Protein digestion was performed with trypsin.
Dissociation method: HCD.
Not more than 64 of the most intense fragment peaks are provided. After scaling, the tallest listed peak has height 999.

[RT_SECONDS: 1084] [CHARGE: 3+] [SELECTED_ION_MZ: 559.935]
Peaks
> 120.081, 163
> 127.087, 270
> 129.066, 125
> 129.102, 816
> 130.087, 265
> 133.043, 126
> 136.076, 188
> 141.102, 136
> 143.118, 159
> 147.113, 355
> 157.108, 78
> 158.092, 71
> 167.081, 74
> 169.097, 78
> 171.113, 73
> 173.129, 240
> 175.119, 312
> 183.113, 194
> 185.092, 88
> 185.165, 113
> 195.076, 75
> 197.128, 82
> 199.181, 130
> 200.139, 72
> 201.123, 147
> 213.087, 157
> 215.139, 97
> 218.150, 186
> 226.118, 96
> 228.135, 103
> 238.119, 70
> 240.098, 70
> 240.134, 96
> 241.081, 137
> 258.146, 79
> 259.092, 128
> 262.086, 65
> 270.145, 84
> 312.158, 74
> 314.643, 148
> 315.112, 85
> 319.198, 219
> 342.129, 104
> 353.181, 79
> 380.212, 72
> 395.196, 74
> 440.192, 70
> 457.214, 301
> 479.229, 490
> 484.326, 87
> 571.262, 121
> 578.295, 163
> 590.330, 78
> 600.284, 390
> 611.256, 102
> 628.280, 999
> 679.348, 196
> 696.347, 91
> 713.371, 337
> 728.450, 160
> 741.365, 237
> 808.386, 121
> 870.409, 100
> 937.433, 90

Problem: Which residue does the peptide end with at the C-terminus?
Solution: Lysine (K).

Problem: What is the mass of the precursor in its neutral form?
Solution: With 1.00728 as the proton mass, (m/z − 1.00728) × 3 = 1676.783 Da.

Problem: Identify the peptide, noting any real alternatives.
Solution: RQGDNGLEETVC[Carbamidomethyl]TAK, near certain, 99%

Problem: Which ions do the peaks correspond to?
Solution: 129.102 -> y1-H2O, 130.087 -> y1-NH3, 133.043 -> imm C(cam), 143.118 -> int(GL-CO), 147.113 -> y1, 171.113 -> int(GL), 200.139 -> y2-H2O, 201.123 -> y2-NH3, 218.150 -> y2, 241.081 -> int(EE-H2O), 259.092 -> int(EE), 262.086 -> int(C[Carbamidomethyl]T), 314.643 -> b6++, 319.198 -> y3, 440.192 -> b4-NH3, 457.214 -> b4, 479.229 -> y4, 571.262 -> b5, 578.295 -> y5, 600.284 -> b11++, 611.256 -> b6-NH3, 628.280 -> b6, 679.348 -> y6, 713.371 -> a7, 741.365 -> b7, 808.386 -> y7, 870.409 -> b8, 937.433 -> y8

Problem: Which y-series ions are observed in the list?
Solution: y1, y2, y3, y4, y5, y6, y7 and y8.

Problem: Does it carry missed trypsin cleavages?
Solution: 1 skipped, after R1.